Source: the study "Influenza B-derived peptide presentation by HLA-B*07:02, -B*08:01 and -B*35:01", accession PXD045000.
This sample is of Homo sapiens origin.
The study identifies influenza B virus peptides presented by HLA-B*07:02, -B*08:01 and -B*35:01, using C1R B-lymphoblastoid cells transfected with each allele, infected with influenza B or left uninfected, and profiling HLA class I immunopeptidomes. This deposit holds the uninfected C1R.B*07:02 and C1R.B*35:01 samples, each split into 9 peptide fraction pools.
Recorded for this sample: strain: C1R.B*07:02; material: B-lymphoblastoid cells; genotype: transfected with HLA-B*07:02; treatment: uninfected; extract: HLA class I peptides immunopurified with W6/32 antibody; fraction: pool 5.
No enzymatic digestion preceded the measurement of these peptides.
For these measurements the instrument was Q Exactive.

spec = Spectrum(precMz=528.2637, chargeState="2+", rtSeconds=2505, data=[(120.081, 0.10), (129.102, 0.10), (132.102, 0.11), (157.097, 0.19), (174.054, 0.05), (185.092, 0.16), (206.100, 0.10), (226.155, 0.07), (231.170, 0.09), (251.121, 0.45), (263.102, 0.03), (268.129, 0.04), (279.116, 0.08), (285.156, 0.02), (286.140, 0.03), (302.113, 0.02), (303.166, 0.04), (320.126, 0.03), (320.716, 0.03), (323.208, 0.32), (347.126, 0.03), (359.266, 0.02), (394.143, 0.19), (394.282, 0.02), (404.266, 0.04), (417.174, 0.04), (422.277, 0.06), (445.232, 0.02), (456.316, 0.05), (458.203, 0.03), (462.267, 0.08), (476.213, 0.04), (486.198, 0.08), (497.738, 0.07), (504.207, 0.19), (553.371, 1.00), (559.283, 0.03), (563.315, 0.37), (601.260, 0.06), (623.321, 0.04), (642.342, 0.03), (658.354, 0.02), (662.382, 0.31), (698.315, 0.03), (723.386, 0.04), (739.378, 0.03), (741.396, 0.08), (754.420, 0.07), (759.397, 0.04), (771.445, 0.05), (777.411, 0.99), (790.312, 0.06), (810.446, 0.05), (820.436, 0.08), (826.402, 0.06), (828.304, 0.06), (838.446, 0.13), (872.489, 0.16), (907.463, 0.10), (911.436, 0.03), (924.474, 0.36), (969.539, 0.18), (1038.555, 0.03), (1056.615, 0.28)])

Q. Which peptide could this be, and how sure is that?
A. MFDVTSRVT
Probability: 99%

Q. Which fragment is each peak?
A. 120.081 (immonium F); 251.121 (a2); 279.116 (b2); 394.143 (b3); 462.267 (y4); 563.315 (y5); 662.382 (y6); 759.397 (y7-H2O); 777.411 (y7); 924.474 (y8)